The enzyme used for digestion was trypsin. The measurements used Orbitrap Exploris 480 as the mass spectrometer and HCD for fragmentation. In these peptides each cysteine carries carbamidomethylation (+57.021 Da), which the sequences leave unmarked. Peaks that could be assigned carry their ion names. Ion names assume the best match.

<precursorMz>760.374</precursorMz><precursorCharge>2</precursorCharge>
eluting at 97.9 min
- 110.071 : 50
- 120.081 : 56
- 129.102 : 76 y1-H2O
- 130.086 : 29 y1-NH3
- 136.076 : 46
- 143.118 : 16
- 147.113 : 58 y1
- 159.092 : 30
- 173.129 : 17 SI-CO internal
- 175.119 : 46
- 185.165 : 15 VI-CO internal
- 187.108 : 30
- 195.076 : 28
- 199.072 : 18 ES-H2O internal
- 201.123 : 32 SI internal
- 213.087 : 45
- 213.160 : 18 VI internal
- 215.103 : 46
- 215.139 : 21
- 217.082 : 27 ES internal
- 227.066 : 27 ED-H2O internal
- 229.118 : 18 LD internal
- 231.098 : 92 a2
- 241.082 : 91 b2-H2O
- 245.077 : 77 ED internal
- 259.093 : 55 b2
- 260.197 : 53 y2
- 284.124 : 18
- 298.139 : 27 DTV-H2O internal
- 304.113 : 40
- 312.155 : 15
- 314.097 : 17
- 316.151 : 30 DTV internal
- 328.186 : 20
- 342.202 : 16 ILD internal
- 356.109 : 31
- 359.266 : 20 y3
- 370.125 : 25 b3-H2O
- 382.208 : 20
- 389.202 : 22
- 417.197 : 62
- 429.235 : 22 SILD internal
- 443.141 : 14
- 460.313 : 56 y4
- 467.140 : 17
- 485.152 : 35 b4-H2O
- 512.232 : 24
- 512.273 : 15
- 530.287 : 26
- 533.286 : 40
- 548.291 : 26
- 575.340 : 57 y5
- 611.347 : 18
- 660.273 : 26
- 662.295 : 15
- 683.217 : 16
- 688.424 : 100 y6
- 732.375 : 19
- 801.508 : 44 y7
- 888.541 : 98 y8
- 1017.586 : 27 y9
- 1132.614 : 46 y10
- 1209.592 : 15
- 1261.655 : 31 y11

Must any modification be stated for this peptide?
None.

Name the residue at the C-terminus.
Lysine, K.

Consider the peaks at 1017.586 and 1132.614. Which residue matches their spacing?
A gap of 115.028 fits aspartate (D), residue mass 115.027.

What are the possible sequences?
1. EEEDESILDTVIK [almost certain]

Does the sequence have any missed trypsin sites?
It has none.

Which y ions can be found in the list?
y1, y2, y3, y4, y5, y6, y7, y8, y9, y10 and y11.

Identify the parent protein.
Complexin-1 (CPLX1, Q0IIL7), residues 110 to 122; the same sequence is also encoded elsewhere (other genes: 1).

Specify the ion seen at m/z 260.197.
m/z 260.197 is labelled y2, which refers to the last 2 residues (IK), charge 1+.